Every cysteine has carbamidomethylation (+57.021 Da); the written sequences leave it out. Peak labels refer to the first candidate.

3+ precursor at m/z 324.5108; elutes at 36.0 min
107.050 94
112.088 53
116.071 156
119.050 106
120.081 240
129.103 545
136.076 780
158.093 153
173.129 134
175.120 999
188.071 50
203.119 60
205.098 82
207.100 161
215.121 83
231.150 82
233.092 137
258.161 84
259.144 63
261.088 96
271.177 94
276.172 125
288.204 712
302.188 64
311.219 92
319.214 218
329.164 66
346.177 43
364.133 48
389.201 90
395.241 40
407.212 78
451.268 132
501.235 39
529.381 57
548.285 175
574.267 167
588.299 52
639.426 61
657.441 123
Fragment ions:
175.120,y1
288.204,y2
451.268,y3
276.172,b2
407.212,b3
158.093,y1-NH3
271.177,y2-NH3
548.285,y4-NH3
258.161,b2-H2O
259.144,b2-NH3
389.201,b3-H2O
112.088,Imm-R-NH3
120.081,Imm-F
136.076,Imm-Y
Leading candidate: KFMNYLR
Confidence: very strong, 99%
Mods: none; Elemental formula: C45H70N12O10S; Calculated monoisotopic mass: 970.5059 Da; Error: +4.8 ppm; Intensity explained: 57%; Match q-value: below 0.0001; Source protein: Formate acetyltransferase (pflB, A0AAE6IX37); Neutral mass: 970.511 Da

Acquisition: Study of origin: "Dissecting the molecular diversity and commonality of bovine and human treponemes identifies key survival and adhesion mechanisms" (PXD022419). Sample conditions: material: cell pellet. Proteolysis: trypsin. Measured on Q Exactive.